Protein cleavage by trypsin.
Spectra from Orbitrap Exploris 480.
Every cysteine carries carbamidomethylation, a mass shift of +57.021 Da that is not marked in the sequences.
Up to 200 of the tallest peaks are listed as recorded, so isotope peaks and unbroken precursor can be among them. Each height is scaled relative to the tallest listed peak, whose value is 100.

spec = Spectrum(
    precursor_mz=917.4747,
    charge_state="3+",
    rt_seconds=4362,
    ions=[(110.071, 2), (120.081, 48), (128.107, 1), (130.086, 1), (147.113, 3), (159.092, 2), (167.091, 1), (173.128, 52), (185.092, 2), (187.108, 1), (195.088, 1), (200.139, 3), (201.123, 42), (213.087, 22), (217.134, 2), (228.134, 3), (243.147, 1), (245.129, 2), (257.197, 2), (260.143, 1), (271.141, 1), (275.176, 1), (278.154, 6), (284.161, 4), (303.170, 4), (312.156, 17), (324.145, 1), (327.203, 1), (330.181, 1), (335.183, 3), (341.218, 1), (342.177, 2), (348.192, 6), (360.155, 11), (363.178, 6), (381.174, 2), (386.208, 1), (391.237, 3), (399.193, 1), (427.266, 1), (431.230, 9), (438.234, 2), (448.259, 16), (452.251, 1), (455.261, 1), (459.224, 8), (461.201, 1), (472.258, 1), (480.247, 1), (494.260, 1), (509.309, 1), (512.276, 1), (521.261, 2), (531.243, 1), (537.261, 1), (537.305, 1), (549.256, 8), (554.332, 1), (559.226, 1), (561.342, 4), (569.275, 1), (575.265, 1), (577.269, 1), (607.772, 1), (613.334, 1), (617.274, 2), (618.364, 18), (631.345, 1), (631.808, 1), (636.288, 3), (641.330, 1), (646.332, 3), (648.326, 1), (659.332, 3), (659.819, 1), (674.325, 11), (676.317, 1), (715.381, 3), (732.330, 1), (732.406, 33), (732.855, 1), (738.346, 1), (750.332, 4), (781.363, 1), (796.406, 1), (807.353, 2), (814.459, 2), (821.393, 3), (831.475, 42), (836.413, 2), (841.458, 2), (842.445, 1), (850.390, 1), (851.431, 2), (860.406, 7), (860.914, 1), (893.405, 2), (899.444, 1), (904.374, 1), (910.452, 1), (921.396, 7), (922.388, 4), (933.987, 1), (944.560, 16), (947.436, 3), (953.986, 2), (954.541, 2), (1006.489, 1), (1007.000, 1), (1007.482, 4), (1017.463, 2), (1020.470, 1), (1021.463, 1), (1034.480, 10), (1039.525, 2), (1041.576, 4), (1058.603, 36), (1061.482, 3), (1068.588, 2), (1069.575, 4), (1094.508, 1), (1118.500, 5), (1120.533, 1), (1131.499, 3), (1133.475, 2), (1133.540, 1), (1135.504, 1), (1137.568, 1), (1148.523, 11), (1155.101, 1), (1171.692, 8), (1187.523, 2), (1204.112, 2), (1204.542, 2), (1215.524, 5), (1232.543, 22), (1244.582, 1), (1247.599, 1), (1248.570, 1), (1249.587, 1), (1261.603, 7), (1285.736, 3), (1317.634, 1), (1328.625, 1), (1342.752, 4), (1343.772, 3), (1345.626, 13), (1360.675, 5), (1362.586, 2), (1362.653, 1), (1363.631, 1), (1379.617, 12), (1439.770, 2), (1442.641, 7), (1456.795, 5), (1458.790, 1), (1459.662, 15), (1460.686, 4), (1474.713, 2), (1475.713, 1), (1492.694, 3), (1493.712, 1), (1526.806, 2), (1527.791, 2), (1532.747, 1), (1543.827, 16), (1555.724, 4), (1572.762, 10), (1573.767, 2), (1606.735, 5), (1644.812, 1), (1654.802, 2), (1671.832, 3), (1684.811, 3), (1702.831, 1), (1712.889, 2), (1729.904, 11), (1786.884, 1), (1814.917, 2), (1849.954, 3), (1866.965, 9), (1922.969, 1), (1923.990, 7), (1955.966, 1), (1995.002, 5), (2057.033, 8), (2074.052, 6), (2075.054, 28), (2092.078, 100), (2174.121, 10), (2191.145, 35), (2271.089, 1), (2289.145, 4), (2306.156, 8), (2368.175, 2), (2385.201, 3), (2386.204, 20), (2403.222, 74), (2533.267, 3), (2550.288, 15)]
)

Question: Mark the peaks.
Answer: [(147.113, "y1 +K"), (278.154, "y2 +M"), (391.237, "y3 +L"), (448.259, "y4 +G"), (561.342, "y5 +L"), (618.364, "y6 +G"), (732.406, "y7 +N"), (831.475, "y8 +V"), (944.560, "y9 +I"), (1058.603, "y10 +N"), (1171.692, "y11 +I"), (1285.736, "y12 +N"), (1342.752, "y13 +G"), (1456.795, "y14 +N"), (1543.827, "y15 +S"), (1729.904, "y16 +W"), (1866.965, "y17 +H"), (933.987, "y17^2"), (1923.990, "y18 +G"), (2092.078, "y20 +PA"), (2191.145, "y21 +V"), (2306.156, "y22 +D"), (2403.222, "y23 +P"), (2550.288, "y24 +F"), (201.123, "b2 +SI"), (348.192, "b3 +F"), (130.086, "y1-NH3"), (260.143, "y2-H2O"), (431.230, "y4-NH3"), (715.381, "y7-NH3"), (1041.576, "y10-NH3"), (1439.770, "y14-NH3"), (1526.806, "y15-NH3"), (1712.889, "y16-NH3"), (953.986, "y18-NH3^2"), (2074.052, "y20-H2O"), (2075.054, "y20-NH3"), (2174.121, "y21-NH3"), (2289.145, "y22-NH3"), (2385.201, "y23-H2O"), (2386.204, "y23-NH3"), (2533.267, "y24-NH3"), (330.181, "b3-H2O"), (641.330, "b6-H2O"), (781.363, "b15-H2O^2"), (173.128, "a2"), (167.091, "int(GH-CO)"), (185.092, "int(PD-CO)"), (195.088, "int(GH)"), (200.139, "int(NI-CO)"), (213.087, "int(PD)"), (217.134, "int(FP-CO)"), (228.134, "int(NI)"), (245.129, "int(FP)"), (271.141, "int(VNG)"), (312.156, "int(PDV)"), (324.145, "int(HW)"), (327.203, "int(NIV)"), (341.218, "int(INI)"), (342.177, "int(NIN)"), (360.155, "int(FPD)"), (363.178, "int(PAGH)"), (455.261, "int(NINI)"), (459.224, "int(FPDV)"), (480.247, "int(PDVPA)"), (549.256, "int(PAGHW)"), (636.288, "int(PAGHWS)"), (110.071, "immonium H"), (120.081, "immonium F"), (159.092, "immonium W")]

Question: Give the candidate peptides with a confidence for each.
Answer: SIFPDVPAGHWSNGNINIVNGLGLMK (99%)

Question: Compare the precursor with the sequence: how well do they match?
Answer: Since the calculated m/z is 917.4743, the error works out to +0.5 ppm.